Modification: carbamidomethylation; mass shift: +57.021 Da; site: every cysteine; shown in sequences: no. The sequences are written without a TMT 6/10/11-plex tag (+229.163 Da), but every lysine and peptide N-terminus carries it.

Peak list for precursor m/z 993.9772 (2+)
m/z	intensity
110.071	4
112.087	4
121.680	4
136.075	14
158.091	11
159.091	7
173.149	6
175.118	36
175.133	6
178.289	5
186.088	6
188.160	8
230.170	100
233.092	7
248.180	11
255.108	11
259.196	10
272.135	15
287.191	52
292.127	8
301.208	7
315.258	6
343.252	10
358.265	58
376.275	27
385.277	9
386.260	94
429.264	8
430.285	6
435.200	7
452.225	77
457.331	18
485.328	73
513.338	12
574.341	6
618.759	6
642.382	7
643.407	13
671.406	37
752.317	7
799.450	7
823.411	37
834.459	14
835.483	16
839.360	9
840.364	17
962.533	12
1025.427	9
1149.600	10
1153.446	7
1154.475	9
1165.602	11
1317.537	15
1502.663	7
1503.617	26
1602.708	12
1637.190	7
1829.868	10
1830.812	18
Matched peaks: 175.118 -> y1+; 452.225 -> y3+; 839.360 -> y7+; 1025.427 -> y9+; 287.191 -> b1+; 386.260 -> b2+; 485.328 -> b3+; 671.406 -> b4+; 962.533 -> b6+; 158.091 -> y1-NH3+; 272.135 -> y2-NH3+; 435.200 -> y3-NH3+; 259.196 -> a1+; 358.265 -> a2+; 457.331 -> a3+; 643.407 -> a4+; 186.088 -> int(QG); 292.127 -> int(YQ); 112.087 -> immonium R-NH3; 136.075 -> immonium Y; 159.091 -> immonium W; 230.170 -> whole tag
Interpretation: GVVWYQGESNADYNR
Probability: 99%
Competing matches: none
Mods: only the fixed ones
Error: -1.8 ppm
Cleavages seen: 8 of 14
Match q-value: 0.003
Taxon: Mus musculus
Residues whose order the peaks leave open: Y5-Q6, G7-E8, S9-D12, Y13-N14

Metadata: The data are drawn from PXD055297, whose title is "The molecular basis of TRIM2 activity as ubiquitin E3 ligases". The study covers Homo sapiens and Mus musculus. Sample details: method: TMT isobaric labelling, high pH reversed-phase fractionation, nanoLC-MS/MS DDA; fraction: fraction 11. The peptides result from digestion with trypsin. The method of fragmentation was HCD.